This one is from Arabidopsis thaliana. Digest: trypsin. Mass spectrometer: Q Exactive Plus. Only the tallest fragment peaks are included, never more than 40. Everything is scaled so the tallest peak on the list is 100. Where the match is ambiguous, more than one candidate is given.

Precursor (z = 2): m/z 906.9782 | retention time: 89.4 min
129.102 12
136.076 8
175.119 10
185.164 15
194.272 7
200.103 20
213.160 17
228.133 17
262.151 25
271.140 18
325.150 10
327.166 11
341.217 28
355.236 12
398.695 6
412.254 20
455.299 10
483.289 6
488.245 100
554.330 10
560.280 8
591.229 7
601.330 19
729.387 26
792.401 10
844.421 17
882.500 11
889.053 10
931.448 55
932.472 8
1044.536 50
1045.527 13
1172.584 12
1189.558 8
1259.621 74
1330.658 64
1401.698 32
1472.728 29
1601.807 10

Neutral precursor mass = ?
1811.942 Da, obtained as 2 × (m/z − 1.00728).

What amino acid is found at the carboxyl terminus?
That is arginine (R).

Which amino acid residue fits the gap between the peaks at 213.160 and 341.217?
The residue matching the gap of 128.057 is glutamine (Q), residue mass 128.059.

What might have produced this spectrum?
LVQAAASQLSDQLPESR
Probability correct: 0.99

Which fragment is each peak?
175.119 is y1, 262.151 is y2, 488.245 is y4, 601.330 is y5, 729.387 is y6, 844.421 is y7, 931.448 is y8, 1044.536 is y9, 1172.584 is y10, 1259.621 is y11, 1330.658 is y12, 1401.698 is y13, 1472.728 is y14, 213.160 is b2, 341.217 is b3, 412.254 is b4, 483.289 is b5, 554.330 is b6, 882.500 is b9, 185.164 is a2, 455.299 is a5, 200.103 is QA internal, 228.133 is VQ internal, 271.140 is QAA internal

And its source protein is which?
TOG domain-containing protein (C24_LOCUS22139, A0A5S9Y454), residues 253 to 269; it is shared, with other genes numbering 4.

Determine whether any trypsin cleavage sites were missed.
Count: 0.